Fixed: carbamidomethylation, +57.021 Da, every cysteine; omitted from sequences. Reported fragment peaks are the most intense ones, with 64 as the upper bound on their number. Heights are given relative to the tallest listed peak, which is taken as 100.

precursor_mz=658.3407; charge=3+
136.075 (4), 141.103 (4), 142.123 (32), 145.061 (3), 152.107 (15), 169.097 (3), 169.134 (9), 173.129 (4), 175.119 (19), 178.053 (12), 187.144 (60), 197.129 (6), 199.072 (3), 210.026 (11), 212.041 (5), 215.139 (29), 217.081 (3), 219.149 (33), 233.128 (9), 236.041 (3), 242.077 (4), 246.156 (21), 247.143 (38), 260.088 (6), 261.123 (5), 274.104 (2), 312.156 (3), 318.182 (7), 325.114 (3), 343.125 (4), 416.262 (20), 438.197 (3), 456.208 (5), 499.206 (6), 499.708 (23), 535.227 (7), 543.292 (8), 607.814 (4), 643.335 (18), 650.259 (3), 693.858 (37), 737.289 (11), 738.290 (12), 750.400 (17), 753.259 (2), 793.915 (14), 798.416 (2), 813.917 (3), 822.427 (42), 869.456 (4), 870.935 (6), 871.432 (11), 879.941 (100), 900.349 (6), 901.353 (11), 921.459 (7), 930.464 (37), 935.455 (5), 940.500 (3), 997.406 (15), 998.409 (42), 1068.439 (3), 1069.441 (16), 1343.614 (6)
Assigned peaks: 145.061: int. GS; 175.119: y1; 187.144: a2; 197.129: b2-H2O; 199.072: int. TN[+0.9840]-H2O; 215.139: b2; 217.081: int. TN[+0.9840]; 242.077: int. N[+0.9840]GS-H2O; 260.088: int. N[+0.9840]GS; 274.104: int. TN[+0.9840]G; 312.156: b3-H2O; 416.262: y3; 456.208: b5-H2O; 543.292: y9++; 607.814: y10++; 643.335: y11++; 693.858: y12++; 750.400: y13++; 793.915: y14++; 798.416: y6-NH3; 813.917: y15-NH3++; 822.427: y15++; 869.456: y7-NH3; 870.935: y16-H2O++; 871.432: y16-NH3++; 879.941: y16++; 921.459: y17-H2O++; 930.464: y17++; 940.500: y8-NH3
Assignment: LTN[+0.9840]GSLTAEQAAQRDQLR
Probability: 99%
Alternatives: nothing close
Monoisotopic mass: 1971.9974 Da | Explained intensity: 55% | Bonds covered: 11 of 17 | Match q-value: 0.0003 | Taxon: Leishmania tarentolae | Residues the ladder does not order: Q10-D15, Q16-L17

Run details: Organisms in this study: Leishmania tarentolae and Trypanosoma cruzi cruzi. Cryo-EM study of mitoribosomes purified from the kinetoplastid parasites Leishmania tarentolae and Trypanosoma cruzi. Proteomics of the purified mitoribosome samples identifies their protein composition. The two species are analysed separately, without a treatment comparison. The digesting enzyme was trypsin. Instrument = Q Exactive; fragmentation = HCD.